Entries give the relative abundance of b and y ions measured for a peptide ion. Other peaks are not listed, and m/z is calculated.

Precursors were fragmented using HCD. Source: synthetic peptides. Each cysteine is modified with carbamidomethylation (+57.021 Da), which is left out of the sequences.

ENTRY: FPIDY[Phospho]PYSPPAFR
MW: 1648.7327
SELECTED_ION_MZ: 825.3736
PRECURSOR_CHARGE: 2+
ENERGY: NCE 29
peak 175.119 6.0 y(1)
peak 245.128 27.0 b(2)
peak 322.187 3.0 y(2)
peak 358.213 11.0 b(3)
peak 467.743 3.0 y(8)++
peak 473.239 20.0 b(4)
peak 490.277 6.0 y(4)
peak 587.330 64.0 y(5)
peak 589.258 2.0 y(9)++
peak 674.362 16.0 y(6)
peak 703.313 4.0 y(11)++
peak 716.269 34.0 b(5)
peak 751.839 70.0 y(12)++
peak 813.322 2.0 b(6)
peak 837.425 7.0 y(7)
peak 934.478 100.0 y(8)
peak 976.385 3.0 b(7)
peak 1063.417 7.0 b(8)
peak 1177.508 26.0 y(9)
peak 1292.535 52.0 y(10)
peak 1405.619 24.0 y(11)
peak 1502.672 2.0 y(12)
$$$$

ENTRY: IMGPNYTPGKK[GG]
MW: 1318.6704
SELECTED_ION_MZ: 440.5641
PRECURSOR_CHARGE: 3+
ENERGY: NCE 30
peak 245.132 6.0 b(2)
peak 261.156 10.0 y(1)
peak 272.166 11.0 y(4)++
peak 302.153 3.0 b(3)
peak 322.690 1.0 y(5)++
peak 389.251 13.0 y(2)
peak 446.272 12.0 y(3)
peak 509.769 5.0 y(8)++
peak 513.249 15.0 b(5)
peak 530.268 1.0 b(10)++
peak 538.280 1.0 y(9)++
peak 543.325 100.0 y(4)
peak 644.373 12.0 y(5)
peak 676.312 8.0 b(6)
peak 807.436 4.0 y(6)
peak 921.479 3.0 y(7)
$$$$

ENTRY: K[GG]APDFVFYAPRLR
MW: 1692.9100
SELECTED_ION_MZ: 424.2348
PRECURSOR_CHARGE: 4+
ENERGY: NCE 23
peak 306.701 3.0 y(5)++
peak 308.180 5.0 y(7)+++
peak 314.182 6.0 b(2)
peak 341.203 2.0 y(8)+++
peak 388.232 16.0 y(6)++
peak 390.226 1.0 y(9)+++
peak 460.919 17.0 y(11)+++
peak 461.767 100.0 y(7)++
peak 511.301 20.0 y(8)++
peak 526.262 9.0 b(4)
peak 584.835 9.0 y(9)++
peak 642.348 8.0 y(10)++
peak 673.330 30.0 b(5)
peak 690.875 2.0 y(11)++
peak 772.399 4.0 b(6)
$$$$

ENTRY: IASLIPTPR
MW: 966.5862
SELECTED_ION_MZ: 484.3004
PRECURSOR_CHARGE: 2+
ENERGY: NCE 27
peak 185.128 19.0 b(2)
peak 235.640 2.0 y(4)++
peak 272.160 12.0 b(3)
peak 292.182 3.0 y(5)++
peak 373.219 1.0 y(3)
peak 385.245 19.0 b(4)
peak 470.272 100.0 y(4)
peak 498.329 5.0 b(5)
peak 583.356 23.0 y(5)
peak 696.429 9.0 b(7)
peak 783.472 48.0 y(7)
peak 854.509 15.0 y(8)
$$$$

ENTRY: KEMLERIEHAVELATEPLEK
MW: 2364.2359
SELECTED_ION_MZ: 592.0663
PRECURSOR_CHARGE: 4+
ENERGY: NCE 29
peak 147.113 6.0 y(1)
peak 243.650 2.0 y(4)++
peak 276.155 6.0 y(2)
peak 358.695 6.0 y(6)++
peak 389.538 13.0 b(9)+++
peak 394.210 3.0 b(6)++
peak 413.217 18.0 b(10)+++
peak 446.240 17.0 b(11)+++
peak 486.292 56.0 y(4)
peak 489.254 77.0 b(12)+++
peak 526.948 24.0 b(13)+++
peak 550.628 8.0 b(14)+++
peak 578.984 6.0 y(15)+++
peak 583.803 37.0 b(9)++
peak 584.310 18.0 b(15)+++
peak 615.335 16.0 y(5)
peak 619.322 55.0 b(10)++
peak 621.999 3.0 y(16)+++
peak 668.856 35.0 b(11)++
peak 703.373 3.0 y(18)+++
peak 716.383 60.0 y(6)
peak 733.377 100.0 b(12)++
peak 746.388 3.0 y(19)+++
peak 787.413 60.0 b(6)
peak 789.919 26.0 b(13)++
peak 825.438 12.0 b(14)++
peak 900.497 22.0 b(7)
peak 940.483 2.0 b(16)++
peak 1029.540 23.0 b(8)
$$$$

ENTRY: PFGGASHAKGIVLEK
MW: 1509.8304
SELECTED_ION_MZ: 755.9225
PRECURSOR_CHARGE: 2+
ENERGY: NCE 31
peak 147.113 45.5 y(1)
peak 245.128 31.8 b(2)
peak 276.155 59.1 y(2)
peak 302.150 13.6 b(3)
peak 359.171 9.1 b(4)
peak 389.239 63.6 y(3)
peak 430.208 18.2 b(5)
peak 488.308 31.8 y(4)
peak 497.806 4.5 y(9)++
peak 512.272 18.2 b(11)++
peak 517.241 9.1 b(6)
peak 541.322 4.5 y(10)++
peak 561.806 45.5 b(12)++
peak 605.351 13.6 y(12)++
peak 618.348 36.4 b(13)++
peak 633.862 100.0 y(13)++
peak 654.299 36.4 b(7)
peak 658.413 36.4 y(6)
peak 682.870 54.5 b(14)++
peak 707.396 90.9 y(14)++
peak 725.337 36.4 b(8)
peak 786.508 22.7 y(7)
peak 853.432 27.3 b(9)
peak 857.545 31.8 y(8)
peak 910.453 13.6 b(10)
peak 994.604 27.3 y(9)
peak 1023.537 45.5 b(11)
peak 1081.636 27.3 y(10)
peak 1122.605 45.5 b(12)
peak 1152.674 9.1 y(11)
peak 1209.695 9.1 y(12)
peak 1235.690 31.8 b(13)
peak 1266.716 45.5 y(13)
peak 1364.732 13.6 b(14)
peak 1413.785 9.1 y(14)
$$$$

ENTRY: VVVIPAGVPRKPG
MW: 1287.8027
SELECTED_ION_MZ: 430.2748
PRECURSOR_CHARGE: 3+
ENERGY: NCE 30
peak 173.092 3.0 y(2)
peak 199.144 23.0 b(2)
peak 298.213 5.0 b(3)
peak 355.719 2.0 y(7)++
peak 391.238 3.0 y(8)++
peak 439.764 100.0 y(9)++
peak 496.306 7.0 y(10)++
peak 545.840 1.0 y(11)++
peak 554.341 20.0 y(5)
peak 653.409 1.0 y(6)
peak 710.431 13.0 y(7)
peak 781.468 10.0 y(8)
peak 878.521 20.0 y(9)
$$$$

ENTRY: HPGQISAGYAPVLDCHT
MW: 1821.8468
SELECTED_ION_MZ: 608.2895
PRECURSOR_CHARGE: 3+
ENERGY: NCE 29
peak 120.066 4.0 y(1)
peak 235.119 13.0 b(2)
peak 257.124 11.0 y(2)
peak 310.661 4.0 b(6)++
peak 346.180 4.0 b(7)++
peak 374.690 19.0 b(8)++
peak 417.155 21.0 y(3)
peak 420.199 5.0 b(4)
peak 421.197 84.0 y(7)++
peak 456.222 8.0 b(9)++
peak 456.716 12.0 y(8)++
peak 491.741 5.0 b(10)++
peak 532.182 18.0 y(4)
peak 533.283 9.0 b(5)
peak 540.267 3.0 b(11)++
peak 620.315 6.0 b(6)
peak 645.266 44.0 y(5)
peak 691.352 8.0 b(7)
peak 744.334 19.0 y(6)
peak 748.374 78.0 b(8)
peak 841.387 100.0 y(7)
peak 911.437 45.0 b(9)
peak 912.424 27.0 y(8)
peak 982.474 37.0 b(10)
peak 1075.488 1.0 y(9)
peak 1132.509 2.0 y(10)
peak 1178.595 1.0 b(12)
$$$$

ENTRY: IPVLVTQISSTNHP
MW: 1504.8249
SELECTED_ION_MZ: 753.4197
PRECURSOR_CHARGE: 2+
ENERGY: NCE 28
peak 116.071 5.0 y(1)
peak 211.144 40.0 b(2)
peak 253.130 9.0 y(2)
peak 310.213 94.0 b(3)
peak 367.172 5.0 y(3)
peak 423.297 47.0 b(4)
peak 468.220 5.0 y(4)
peak 492.741 1.0 y(9)++
peak 522.365 40.0 b(5)
peak 555.252 18.0 y(5)
peak 598.817 4.0 y(11)++
peak 623.413 10.0 b(6)
peak 642.284 42.0 y(6)
peak 648.351 5.0 y(12)++
peak 695.888 47.0 b(13)++
peak 696.878 83.0 y(13)++
peak 751.471 20.0 b(7)
peak 755.368 30.0 y(7)
peak 864.555 13.0 b(8)
peak 883.427 23.0 y(8)
peak 951.587 4.0 b(9)
peak 984.474 100.0 y(9)
peak 1083.543 55.0 y(10)
peak 1196.627 43.0 y(11)
peak 1253.710 6.0 b(12)
peak 1295.695 20.0 y(12)
peak 1392.748 3.0 y(13)
$$$$

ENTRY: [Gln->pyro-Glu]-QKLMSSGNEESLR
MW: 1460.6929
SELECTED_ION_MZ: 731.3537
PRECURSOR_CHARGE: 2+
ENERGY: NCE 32
peak 175.119 19.0 y(1)
peak 240.134 64.0 b(2)
peak 288.203 4.0 y(2)
peak 353.218 77.0 b(3)
peak 375.235 18.0 y(3)
peak 484.259 27.0 b(4)
peak 504.278 15.0 y(4)
peak 555.248 1.0 y(10)++
peak 571.291 5.0 b(5)
peak 633.320 9.0 y(5)
peak 658.323 1.0 b(6)
peak 675.838 1.0 y(12)++
peak 747.363 9.0 y(6)
peak 804.385 34.0 y(7)
peak 829.387 1.0 b(8)
peak 891.417 56.0 y(8)
peak 958.430 1.0 b(9)
peak 978.449 100.0 y(9)
peak 1109.489 43.0 y(10)
peak 1222.573 15.0 y(11)
$$$$

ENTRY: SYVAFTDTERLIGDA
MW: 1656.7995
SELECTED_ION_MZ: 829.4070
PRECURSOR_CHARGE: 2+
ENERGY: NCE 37
peak 205.082 4.0 y(2)
peak 251.103 100.0 b(2)
peak 262.103 2.0 y(3)
peak 350.171 38.0 b(3)
peak 375.187 2.0 y(4)
peak 421.208 8.0 b(4)
peak 644.373 9.0 y(6)
peak 773.415 4.0 y(7)
peak 874.463 23.0 y(8)
peak 989.490 14.0 y(9)
peak 1090.537 24.0 y(10)
peak 1170.543 5.0 b(10)
peak 1237.606 23.0 y(11)
peak 1283.627 3.0 b(11)
peak 1308.643 23.0 y(12)
peak 1407.711 5.0 y(13)
$$$$

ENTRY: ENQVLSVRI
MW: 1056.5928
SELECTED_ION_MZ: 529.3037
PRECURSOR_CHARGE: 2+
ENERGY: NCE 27
peak 132.102 5.0 y(1)
peak 244.093 7.0 b(2)
peak 288.203 11.0 y(2)
peak 294.197 1.0 y(5)++
peak 372.151 16.0 b(3)
peak 387.271 10.0 y(3)
peak 407.761 2.0 y(7)++
peak 463.756 5.0 b(8)++
peak 464.782 1.0 y(8)++
peak 471.220 7.0 b(4)
peak 474.303 62.0 y(4)
peak 584.304 1.0 b(5)
peak 587.388 100.0 y(5)
peak 686.456 40.0 y(6)
peak 814.515 22.0 y(7)
peak 926.505 6.0 b(8)
$$$$